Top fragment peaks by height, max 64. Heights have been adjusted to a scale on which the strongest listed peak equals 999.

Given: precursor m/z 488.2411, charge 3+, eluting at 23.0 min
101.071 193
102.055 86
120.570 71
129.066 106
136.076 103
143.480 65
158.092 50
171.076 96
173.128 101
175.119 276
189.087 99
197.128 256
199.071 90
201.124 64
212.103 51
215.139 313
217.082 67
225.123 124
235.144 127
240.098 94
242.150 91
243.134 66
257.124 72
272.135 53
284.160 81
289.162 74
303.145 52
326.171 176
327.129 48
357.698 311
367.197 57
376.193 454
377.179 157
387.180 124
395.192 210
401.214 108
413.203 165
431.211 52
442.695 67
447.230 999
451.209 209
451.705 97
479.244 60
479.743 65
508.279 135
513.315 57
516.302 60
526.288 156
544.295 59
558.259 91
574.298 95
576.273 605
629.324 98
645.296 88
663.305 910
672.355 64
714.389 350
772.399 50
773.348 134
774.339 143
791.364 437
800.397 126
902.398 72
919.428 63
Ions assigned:
101.07	imm Q
102.06	a1
158.09	y1-NH3
171.08	int(TS-H2O)
173.13	int(SL-CO)
175.12	y1
189.09	int(TS)
199.07	int(SE-H2O)
201.12	int(SL)
215.14	a2
217.08	int(SE)
225.12	b2-H2O
242.15	int(LQ)
243.13	b2
257.12	int(QQ)
272.14	y2-NH3
289.16	y2
326.17	b3-H2O
376.19	y3
387.18	y7-H2O(2+)
413.20	b4-H2O
431.21	b4
447.23	y4
451.21	y8-H2O(2+)
451.71	y8-NH3(2+)
516.30	a5
526.29	b5-H2O
544.30	b5
558.26	y5-H2O
576.27	y5
645.30	y6-H2O
663.31	y6
672.36	b6
773.35	y7-H2O
774.34	y7-NH3
791.36	y7
902.40	y8-NH3
919.43	y8
Match: ELTSLQQSEASNR
Confidence in the match: 0.99
Calculated mass: 1461.7059 Da | Error: -3.1 ppm | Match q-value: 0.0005 | From protein: Mitotic chromosome and X-chromosome-associated protein mix-1 (mix-1, Q09591) | Residues: 931-943 | Neutral mass: 1461.701 Da | Residues the ladder does not order: E1-L2, T3-S4

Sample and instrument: Sample source (organism): Caenorhabditis elegans. Sample details: treatment: BS3 cross-linking; dose: 0.5 mM BS3; extract: in-gel trypsin digest of cross-linked bands. The protease here was trypsin. The data come from Orbitrap Ascend.